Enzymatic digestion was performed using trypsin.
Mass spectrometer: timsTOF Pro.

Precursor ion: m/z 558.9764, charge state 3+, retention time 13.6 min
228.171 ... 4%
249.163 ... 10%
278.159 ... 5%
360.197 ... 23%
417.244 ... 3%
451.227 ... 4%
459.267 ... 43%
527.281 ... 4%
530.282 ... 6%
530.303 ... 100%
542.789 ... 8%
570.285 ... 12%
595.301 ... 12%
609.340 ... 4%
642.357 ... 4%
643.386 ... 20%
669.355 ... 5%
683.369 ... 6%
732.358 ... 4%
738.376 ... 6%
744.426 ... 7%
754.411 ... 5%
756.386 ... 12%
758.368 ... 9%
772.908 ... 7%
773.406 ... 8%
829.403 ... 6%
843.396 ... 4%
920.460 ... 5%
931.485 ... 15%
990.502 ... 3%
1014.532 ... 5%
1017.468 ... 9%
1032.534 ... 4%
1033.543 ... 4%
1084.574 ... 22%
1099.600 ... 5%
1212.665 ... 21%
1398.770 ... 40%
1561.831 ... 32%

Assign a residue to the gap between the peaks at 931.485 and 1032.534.
The distance between the peaks is 101.049, which fits the residue mass of threonine (T), 101.048.

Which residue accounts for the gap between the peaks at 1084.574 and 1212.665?
With a residue mass of 128.095, lysine (K) matches the gap of 128.091.

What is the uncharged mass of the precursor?
The calculation (m/z − 1.00728) × 3 returns 1673.907 Da.

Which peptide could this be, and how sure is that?
IYSVKPAGDTLAVANR [99%]

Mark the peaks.
int VK 228.171; y3 360.197; y4 459.267; y5 530.303; y11 2+ 542.789; y6 643.386; y7 744.426; y15-NH3 2+ 772.908; y15-NH3 2+ isotope 773.406; b9 931.485; b10-H2O 1014.532; b10 1032.534; b10 isotope 1033.543; y11 1084.574; y12 1212.665; y14 1398.770; y15 1561.831

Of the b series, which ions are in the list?
b9 and b10.

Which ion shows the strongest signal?
m/z 530.303 is assigned as y5, that is, the last 5 residues (AVANR), charge 1+.